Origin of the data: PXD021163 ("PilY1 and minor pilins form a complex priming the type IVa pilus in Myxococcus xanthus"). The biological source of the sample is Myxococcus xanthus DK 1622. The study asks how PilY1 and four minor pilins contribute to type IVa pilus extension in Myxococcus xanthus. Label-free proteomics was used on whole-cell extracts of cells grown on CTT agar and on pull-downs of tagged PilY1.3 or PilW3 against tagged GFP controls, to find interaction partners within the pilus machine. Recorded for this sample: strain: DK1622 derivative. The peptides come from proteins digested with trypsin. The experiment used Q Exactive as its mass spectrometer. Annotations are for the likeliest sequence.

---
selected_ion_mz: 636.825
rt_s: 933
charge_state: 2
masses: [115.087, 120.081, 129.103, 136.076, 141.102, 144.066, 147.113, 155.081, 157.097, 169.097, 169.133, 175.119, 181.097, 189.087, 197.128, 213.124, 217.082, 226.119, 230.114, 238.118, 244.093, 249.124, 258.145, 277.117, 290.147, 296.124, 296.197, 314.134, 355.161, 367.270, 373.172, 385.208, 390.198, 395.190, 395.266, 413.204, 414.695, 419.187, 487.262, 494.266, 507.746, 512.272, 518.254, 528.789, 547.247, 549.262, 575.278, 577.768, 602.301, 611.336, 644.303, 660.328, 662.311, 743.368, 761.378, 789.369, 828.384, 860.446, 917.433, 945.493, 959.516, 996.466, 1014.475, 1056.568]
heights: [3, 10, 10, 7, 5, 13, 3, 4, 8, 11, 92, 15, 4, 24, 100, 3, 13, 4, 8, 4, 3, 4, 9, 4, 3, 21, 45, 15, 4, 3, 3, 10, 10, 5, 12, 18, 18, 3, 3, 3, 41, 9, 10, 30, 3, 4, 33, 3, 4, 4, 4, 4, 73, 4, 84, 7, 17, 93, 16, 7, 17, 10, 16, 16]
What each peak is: 147.113 = y1 +K, 390.198 = y3 +NE, 518.254 = y5 +GA, 575.278 = y6 +G, 662.311 = y7 +S, 761.378 = y8 +V, 860.446 = y9 +V, 959.516 = y10 +V, 1056.568 = y11 +P, 528.789 = y11++, 217.082 = b2 +DT, 314.134 = b3 +P, 413.204 = b4 +V, 512.272 = b5 +V, 611.336 = b6 +V, 129.103 = y1-H2O, 258.145 = y2-H2O, 373.172 = y3-NH3, 644.303 = y7-H2O, 743.368 = y8-H2O, 296.124 = b3-H2O, 395.190 = b4-H2O, 494.266 = b5-H2O, 189.087 = a2, 385.208 = a4, 169.133 = int. PV-CO, 197.128 = int. PV, 244.093 = int. NE, 296.197 = int. PVV, 395.266 = int. PVVV
Proposed peptides:
1. DTPVVVSGGANEK [99%]
Modified residues: none | Theoretical neutral mass: 1271.6357 Da | Bonds covered: 9 of 12 | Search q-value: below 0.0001 | Protein's organism: Myxococcus xanthus | Observed mass: 1271.635 Da | Residues the ladder does not order: D1-T2, G9-A10, N11-E12